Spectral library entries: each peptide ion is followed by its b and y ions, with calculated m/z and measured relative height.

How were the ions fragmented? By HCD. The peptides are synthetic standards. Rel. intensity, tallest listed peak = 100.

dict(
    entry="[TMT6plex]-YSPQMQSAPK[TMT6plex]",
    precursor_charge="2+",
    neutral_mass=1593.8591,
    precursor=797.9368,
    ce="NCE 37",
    mz=[376.276, 393.234, 473.328, 480.266, 544.366, 558.308, 577.318, 631.398, 705.377, 759.456, 836.417, 890.497, 964.476, 1018.555, 1051.508, 1115.608, 1122.545, 1202.640],
    intensity=[12, 39, 100, 43, 16, 2, 1, 21, 20, 12, 13, 12, 16, 2, 17, 21, 17, 10],
    label=["y1+", "b1+", "y2+", "b2+", "y3+", "y8++", "b3+", "y4+", "b4+", "y5+", "b5+", "y6+", "b6+", "y7+", "b7+", "y8+", "b8+", "y9+"]
)

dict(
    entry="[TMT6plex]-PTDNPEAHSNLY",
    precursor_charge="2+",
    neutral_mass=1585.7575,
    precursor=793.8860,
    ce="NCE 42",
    mz=[182.081, 295.165, 428.271, 543.298, 546.270, 589.786, 633.299, 646.807, 657.341, 754.393, 883.436, 954.473],
    intensity=[2, 2, 7, 73, 6, 5, 2, 2, 100, 10, 59, 46],
    label=["y1+", "y2+", "b2+", "b3+", "b8++", "b9++", "y5+", "b10++", "b4+", "b5+", "b6+", "b7+"]
)

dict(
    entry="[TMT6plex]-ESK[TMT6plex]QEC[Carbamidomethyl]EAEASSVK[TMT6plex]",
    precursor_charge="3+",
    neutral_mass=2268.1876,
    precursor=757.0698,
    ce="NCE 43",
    mz=[359.213, 376.276, 402.255, 446.245, 466.284, 475.344, 530.806, 562.376, 610.821, 649.408, 675.342, 710.861, 720.445, 775.382, 803.503, 810.901, 849.488, 854.417, 897.933, 912.482, 920.525, 931.561, 955.998, 1049.568, 1060.604, 1209.598, 1220.635, 1338.641, 1349.677, 1420.714, 1466.699],
    intensity=[35, 100, 13, 12, 15, 25, 23, 25, 22, 33, 47, 25, 24, 31, 4, 10, 10, 5, 1, 1, 10, 3, 2, 4, 3, 4, 1, 1, 3, 1, 1],
    label=["b1+", "y1+", "b3++", "b2+", "b4++", "y2+", "b5++", "y3+", "b6++", "y4+", "b7++", "b8++", "y5+", "b9++", "b3+", "b10++", "y6+", "b11++", "b12++", "y12++", "y7+", "b4+", "y13++", "y8+", "b5+", "y9+", "b6+", "y10+", "b7+", "b8+", "y11+"]
)

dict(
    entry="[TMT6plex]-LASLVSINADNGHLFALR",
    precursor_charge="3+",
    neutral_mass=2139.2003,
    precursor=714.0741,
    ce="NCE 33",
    mz=[175.119, 288.203, 343.254, 359.240, 378.729, 407.240, 414.291, 464.262, 501.323, 506.309, 521.775, 557.294, 614.315, 614.407, 619.393, 670.857, 713.476, 756.452, 761.415, 800.508, 813.473, 817.957, 891.491, 913.592, 927.010, 927.516, 983.552, 1027.635, 1042.543, 1098.672, 1113.580, 1213.699, 1227.623, 1340.707, 1384.763, 1427.739],
    intensity=[31, 13, 13, 28, 26, 13, 8, 33, 28, 54, 15, 23, 28, 95, 46, 10, 90, 18, 26, 100, 26, 13, 8, 13, 8, 38, 5, 8, 36, 5, 26, 8, 36, 5, 5, 5],
    label=["y1+", "y2+", "b1+", "y3+", "y6++", "y7++", "b2+", "y8++", "b3+", "y4+", "y9++", "y10++", "y11++", "b4+", "y5+", "y12++", "b5+", "y6+", "b13++", "b6+", "y7+", "b14++", "b15++", "b7+", "b16++", "y8+", "b17++", "b8+", "y9+", "b9+", "y10+", "b10+", "y11+", "y12+", "b12+", "y13+"]
)